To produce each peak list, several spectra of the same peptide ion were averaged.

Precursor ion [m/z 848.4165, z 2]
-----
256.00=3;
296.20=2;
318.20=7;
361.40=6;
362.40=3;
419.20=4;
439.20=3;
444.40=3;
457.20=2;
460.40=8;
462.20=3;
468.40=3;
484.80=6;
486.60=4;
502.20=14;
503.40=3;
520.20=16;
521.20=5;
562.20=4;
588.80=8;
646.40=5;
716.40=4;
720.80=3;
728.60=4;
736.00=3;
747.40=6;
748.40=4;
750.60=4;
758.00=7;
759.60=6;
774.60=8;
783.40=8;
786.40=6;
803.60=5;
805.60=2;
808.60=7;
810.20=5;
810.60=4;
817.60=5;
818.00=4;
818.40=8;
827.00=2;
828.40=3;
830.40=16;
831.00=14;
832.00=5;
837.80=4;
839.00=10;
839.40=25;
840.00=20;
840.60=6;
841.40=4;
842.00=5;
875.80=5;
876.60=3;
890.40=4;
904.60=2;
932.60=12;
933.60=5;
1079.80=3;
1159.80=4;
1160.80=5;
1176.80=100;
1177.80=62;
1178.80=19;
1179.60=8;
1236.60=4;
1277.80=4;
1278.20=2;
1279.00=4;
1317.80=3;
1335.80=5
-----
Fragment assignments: 318.20 b3 | 361.40 y3 | 419.20 b4 | 460.40 y4 | 502.20 b5-H2O | 503.40 b5-H2O isotope | 520.20 b5 | 521.20 b5 isotope | 646.40 y6 | 774.60 y7 | 839.40 precursor-H2O++ | 904.60 b9-H2O | 932.60 y9 | 933.60 y9 isotope | 1079.80 y10 | 1176.80 y11 | 1177.80 y11 isotope | 1236.60 b12 | 1277.80 y12 | 1317.80 b13-H2O | 1335.80 b13
Peptide: MADTTPFGTQADVTLK [99%]
Modified residues: none
Chemical formula: C73H118N18O26S
Calculated mass: 1694.8185 Da
Share of listed intensity explained: 52%
Bond coverage: 9 of 15

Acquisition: organism=Danio rerio. Precursors were fragmented using CID. MS2 resolution: low (0.5 m/z tolerance).